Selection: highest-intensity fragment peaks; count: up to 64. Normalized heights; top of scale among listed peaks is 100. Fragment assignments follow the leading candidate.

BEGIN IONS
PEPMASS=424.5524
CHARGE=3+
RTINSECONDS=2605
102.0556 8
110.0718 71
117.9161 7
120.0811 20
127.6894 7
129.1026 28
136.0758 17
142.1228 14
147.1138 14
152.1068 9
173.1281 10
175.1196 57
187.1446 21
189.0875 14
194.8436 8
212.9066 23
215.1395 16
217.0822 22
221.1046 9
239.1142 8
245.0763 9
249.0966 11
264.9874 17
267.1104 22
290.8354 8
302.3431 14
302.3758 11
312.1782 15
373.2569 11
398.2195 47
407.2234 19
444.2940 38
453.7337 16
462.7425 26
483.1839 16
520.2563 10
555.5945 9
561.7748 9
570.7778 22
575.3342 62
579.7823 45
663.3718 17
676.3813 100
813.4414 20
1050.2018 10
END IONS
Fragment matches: imm. E = 102.0556, imm. H = 110.0718, y1 = 175.1196, a2 = 187.1446, int TD-CO = 189.0875, b2 = 215.1395, int TD = 217.0822, int HT-H2O = 221.1046, int HT = 239.1142, int DE = 245.0763, int EH-H2O = 249.0966, int EH = 267.1104, y3 = 373.2569, y7-H2O++ = 398.2195, y7++ = 407.2234, y4 = 444.2940, y8-H2O++ = 462.7425, int TDEH = 483.1839, y9-H2O++ = 520.2563, y10-H2O++ = 570.7778, y5 = 575.3342, y10++ = 579.7823, y6 = 676.3813, y7 = 813.4414
Proposed peptide: ITDEHTMAVVR
Chance of being right: 99%
Modified residues: none
Chemical formula: C53H90N16O18S
Mass error: +1.1 ppm
Bonds covered: 8 of 10
Protein match: Protein ARG5,6, mitochondrial (ARG5,6, Q01217)
Organism: Saccharomyces cerevisiae
Measured neutral mass: 1270.635 Da
Residues the ladder does not order: D3-E4

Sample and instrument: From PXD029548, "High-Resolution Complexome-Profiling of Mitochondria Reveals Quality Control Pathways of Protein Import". The biological material was derived from Saccharomyces cerevisiae. Complexome profiling of yeast mitochondria: digitonin-solubilised mitochondrial protein assemblies were separated by blue native gel electrophoresis, the gel lane was cryo-sliced into 0.3 mm slices and each slice was analysed by quantitative LC-MS to build abundance-mass profiles for the mitochondrial proteome. The profiles were used to find assemblies and quality-control factors at the protein import gate. Conditions of this sample: material: isolated mitochondria; extract: digitonin-solubilised protein complexes, blue native gel slice; fraction: gel slice 113. The protease used was trypsin. These spectra were measured on Orbitrap Exploris 480.